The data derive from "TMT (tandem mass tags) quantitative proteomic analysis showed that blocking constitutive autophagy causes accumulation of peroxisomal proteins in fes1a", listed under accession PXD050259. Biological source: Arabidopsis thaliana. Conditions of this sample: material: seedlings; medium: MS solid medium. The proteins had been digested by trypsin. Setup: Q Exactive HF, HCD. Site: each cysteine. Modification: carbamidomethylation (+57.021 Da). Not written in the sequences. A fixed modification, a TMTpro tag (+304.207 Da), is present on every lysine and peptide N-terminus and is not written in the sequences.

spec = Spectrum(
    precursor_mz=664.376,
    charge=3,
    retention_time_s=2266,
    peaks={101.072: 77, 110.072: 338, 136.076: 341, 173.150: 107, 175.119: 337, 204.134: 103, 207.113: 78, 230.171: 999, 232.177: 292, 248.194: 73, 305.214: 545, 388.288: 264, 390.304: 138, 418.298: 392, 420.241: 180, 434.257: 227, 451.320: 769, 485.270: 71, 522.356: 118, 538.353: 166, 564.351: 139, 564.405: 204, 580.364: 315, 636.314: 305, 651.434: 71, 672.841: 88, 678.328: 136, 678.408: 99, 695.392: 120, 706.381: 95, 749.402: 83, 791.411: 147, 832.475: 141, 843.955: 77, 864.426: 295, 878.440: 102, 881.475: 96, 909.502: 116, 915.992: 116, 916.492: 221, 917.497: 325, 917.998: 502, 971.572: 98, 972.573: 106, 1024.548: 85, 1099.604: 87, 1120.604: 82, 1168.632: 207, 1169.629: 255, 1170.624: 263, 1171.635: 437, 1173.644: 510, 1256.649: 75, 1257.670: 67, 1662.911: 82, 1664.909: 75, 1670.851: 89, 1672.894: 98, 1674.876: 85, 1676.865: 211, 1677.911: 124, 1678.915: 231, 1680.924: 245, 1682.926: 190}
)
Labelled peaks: {"intact tag": 305.21, "b1": 434.26, "y1": 451.32, "y4^2+": 564.35, "y2": 580.36, "b3": 636.31, "y6^2+": 678.41, "y3": 695.39, "b7^2+": 706.38, "b4": 749.40, "b5": 864.43}
Likeliest peptide: ESDLDKDEK
Chance of being right: 99%
Also possible: n/a
Modifications: only the fixed ones
Chemical formula: C67[13C]21H146N14[15N]6O30
Explained intensity: 23%
Bond coverage: 7 of 8
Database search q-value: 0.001
Measured neutral mass: 1990.106 Da
Order not fixed by the main ion series: S2-D3